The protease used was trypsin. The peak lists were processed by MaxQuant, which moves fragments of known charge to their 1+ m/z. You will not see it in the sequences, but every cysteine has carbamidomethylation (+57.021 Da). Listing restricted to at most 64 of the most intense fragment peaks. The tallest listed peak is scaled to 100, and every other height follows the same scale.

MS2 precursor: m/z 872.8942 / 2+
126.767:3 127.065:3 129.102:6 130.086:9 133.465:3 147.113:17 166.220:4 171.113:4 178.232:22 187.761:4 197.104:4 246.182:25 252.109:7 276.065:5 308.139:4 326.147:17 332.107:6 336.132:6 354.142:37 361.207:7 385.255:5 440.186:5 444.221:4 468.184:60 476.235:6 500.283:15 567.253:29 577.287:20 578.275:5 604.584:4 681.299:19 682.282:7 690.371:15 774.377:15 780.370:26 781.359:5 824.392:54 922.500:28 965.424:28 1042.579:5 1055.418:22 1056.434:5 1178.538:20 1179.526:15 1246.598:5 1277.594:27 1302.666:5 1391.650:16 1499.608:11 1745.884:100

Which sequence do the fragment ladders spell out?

The precursor ion at m/z 872.8942 carries charge 2+, so its neutral mass is 1743.774 Da.

From the C-terminus, the y series, with water plus one proton (19.018) as its origin:
y1 147.113: +128.095 = K
y2 246.182: +99.069 = V
y3 361.207: +115.025 = D
y4 476.235: +115.028 = D
y5 577.287: +101.052 = T
y6 690.371: +113.084 = L/I
y8 965.424: +275.053 = a gap consistent with C(+57.02) + D
y10 1178.538: +213.114 = a gap consistent with G + R, or N + V
y11 1277.594: +99.056 = V
y12 1391.650: +114.056 = N
Going from the last y ion to the whole peptide (MH+): 353.13 = residues left unassigned

b-ion ladder, read starting at the N-terminus, from a single proton (1.007):
b? 354.142: +353.135 = residues left unassigned
b? 468.184: +114.042 = N
b? 567.253: +99.069 = V
b? 681.299: +114.046 = N
b? 780.370: +99.071 = V
b? 1055.418: +275.048 = a gap consistent with C(+57.02) + D
b? 1499.608: +444.190 = residues left unassigned
MH+ less water exceeds the last b ion by 227.16, corresponding to a gap consistent with K + V

What the steps support is {353.135}NVNV{275.048}LTDDVK; they leave the rest open. Leu and Ile weigh the same, so both are written L.

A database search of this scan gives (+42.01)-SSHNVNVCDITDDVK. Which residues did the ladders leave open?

Gap 353.135 -> (+42.01)-SSH (353.134)
Gap 275.048 -> C(+57.02)D (275.058)
Calculated mass 1743.773 Da; observed 1743.774 Da.

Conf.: 99%
Peak identities: y1 (147.11) | y2 (246.18) | y3 (361.21) | y4 (476.24) | y5 (577.29) | y6 (690.37) | y8 (965.42) | y10 (1178.54) | y11 (1277.59) | y12 (1391.65) | b3 (354.14) | b4 (468.18) | b5 (567.25) | b6 (681.30) | b7 (780.37) | b9 (1055.42) | b13 (1499.61) | y1-18 (129.10) | y1-17 (130.09) | b3-18 (336.13) | a3 (326.15) | a4 (440.19) | int(HN) (252.11) | int(CD) (276.07) | int(TDD) (332.11)